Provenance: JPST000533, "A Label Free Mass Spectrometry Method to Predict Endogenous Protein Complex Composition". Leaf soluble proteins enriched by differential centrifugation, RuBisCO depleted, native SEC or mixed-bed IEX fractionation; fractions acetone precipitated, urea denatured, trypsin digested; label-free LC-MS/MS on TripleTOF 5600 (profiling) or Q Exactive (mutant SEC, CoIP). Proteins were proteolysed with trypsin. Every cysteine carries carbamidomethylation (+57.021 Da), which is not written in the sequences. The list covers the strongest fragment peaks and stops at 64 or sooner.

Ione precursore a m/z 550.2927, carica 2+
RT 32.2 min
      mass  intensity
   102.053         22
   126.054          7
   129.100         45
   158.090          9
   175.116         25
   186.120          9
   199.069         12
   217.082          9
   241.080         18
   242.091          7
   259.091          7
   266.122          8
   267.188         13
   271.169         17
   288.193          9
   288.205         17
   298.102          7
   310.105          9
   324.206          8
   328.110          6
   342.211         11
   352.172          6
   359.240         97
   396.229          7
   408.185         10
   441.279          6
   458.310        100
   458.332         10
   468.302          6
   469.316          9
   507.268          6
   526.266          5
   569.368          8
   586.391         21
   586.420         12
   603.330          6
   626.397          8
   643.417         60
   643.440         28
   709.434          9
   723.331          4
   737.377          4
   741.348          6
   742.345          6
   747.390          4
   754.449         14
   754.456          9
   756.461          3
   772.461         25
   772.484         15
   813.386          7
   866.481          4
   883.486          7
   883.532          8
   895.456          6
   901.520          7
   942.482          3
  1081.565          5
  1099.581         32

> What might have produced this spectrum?
1. (pyro)-QSEEGKVALR	confident

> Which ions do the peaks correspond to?
y1-NH3 158.090; y1 175.116; b2 199.069; int. SE 217.082; int. EE-H2O 241.080; int. EE 259.091; y2 288.205; b3-H2O 310.105; b3 328.110; y3-NH3 342.211; y3 359.240; y4-NH3 441.279; y4 458.310; y5-NH3 569.368; y6-NH3 626.397; y6 643.417; b7-H2O 723.331; b7 741.348; y7-H2O 754.456; y7 772.461; y8-H2O 883.486; y8 901.520

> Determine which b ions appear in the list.
b2, b3 and b7.